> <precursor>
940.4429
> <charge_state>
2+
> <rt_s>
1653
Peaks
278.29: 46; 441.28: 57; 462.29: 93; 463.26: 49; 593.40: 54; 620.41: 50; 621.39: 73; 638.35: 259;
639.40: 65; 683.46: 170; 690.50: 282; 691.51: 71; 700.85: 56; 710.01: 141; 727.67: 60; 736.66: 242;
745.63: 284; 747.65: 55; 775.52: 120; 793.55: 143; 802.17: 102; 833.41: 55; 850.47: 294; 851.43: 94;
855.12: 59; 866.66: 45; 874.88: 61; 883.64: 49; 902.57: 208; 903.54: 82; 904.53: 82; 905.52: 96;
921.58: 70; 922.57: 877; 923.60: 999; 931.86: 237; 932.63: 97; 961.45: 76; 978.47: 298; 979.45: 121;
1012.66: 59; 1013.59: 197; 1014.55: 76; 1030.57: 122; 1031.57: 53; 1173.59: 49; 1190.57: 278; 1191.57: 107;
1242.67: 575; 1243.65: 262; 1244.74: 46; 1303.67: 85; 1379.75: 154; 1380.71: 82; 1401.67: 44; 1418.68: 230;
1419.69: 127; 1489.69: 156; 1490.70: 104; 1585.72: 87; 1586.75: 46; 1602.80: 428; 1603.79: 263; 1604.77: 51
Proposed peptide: NGTLDHPDQPDLDAIKM (firm)
PTMs: none; Elemental formula: C79H126N22O29S; Calculated monoisotopic mass: 1878.8782 Da; Precursor error: -3.7 ppm; Share of listed intensity explained: 63%; Peptide ends: one end was not made by the enzyme; Stretches of unproven order: T3-D5, P7-D8, P10-D11, K16-M17
Fragment matches: 278.29 = y2 | 462.29 = y4 | 902.57 = y8 | 1030.57 = y9 | 1242.67 = y11 | 1379.75 = y12 | 855.12 = y15++ | 883.64 = y16++ | 638.35 = b6 | 850.47 = b8 | 978.47 = b9 | 1190.57 = b11 | 1303.67 = b12 | 1418.68 = b13 | 710.01 = b13++ | 1489.69 = b14 | 745.63 = b14++ | 1602.80 = b15 | 802.17 = b15++ | 1012.66 = y9-H2O | 1013.59 = y9-NH3 | 620.41 = b6-H2O | 621.39 = b6-NH3 | 833.41 = b8-NH3 | 961.45 = b9-NH3 | 1173.59 = b11-NH3 | 1401.67 = b13-NH3 | 1585.72 = b15-NH3 | 690.50 = y6 or y12++ | 639.40 = b6 M+1 | 851.43 = b8 M+1 | 903.54 = y8 M+1 | 979.45 = b9 M+1 | 1014.55 = y9-NH3 M+1 | 1031.57 = y9 M+1 | 1191.57 = b11 M+1 | 1243.65 = y11 M+1 | 1380.71 = y12 M+1 | 1419.69 = b13 M+1 | 1490.70 = b14 M+1 | 1586.75 = b15-NH3 M+1 | 1603.79 = b15 M+1

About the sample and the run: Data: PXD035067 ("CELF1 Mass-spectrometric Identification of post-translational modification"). This one is from Homo sapiens. The study asks how phosphorylation controls the stability of the RNA-binding protein CELF1 during epithelial-to-mesenchymal transition of breast epithelial cells. GFP-tagged CELF1 was expressed in MCF-10A cells treated with TGF-beta and the proteasome inhibitor MG-132, pulled down with GFP-trap, gel-purified and digested separately with trypsin or chymotrypsin to map post-translational modification sites. The protease here was chymotrypsin. Acquired on Orbitrap Fusion Lumos with CID. Low-resolution MS/MS; allow 0.5 m/z on fragment masses.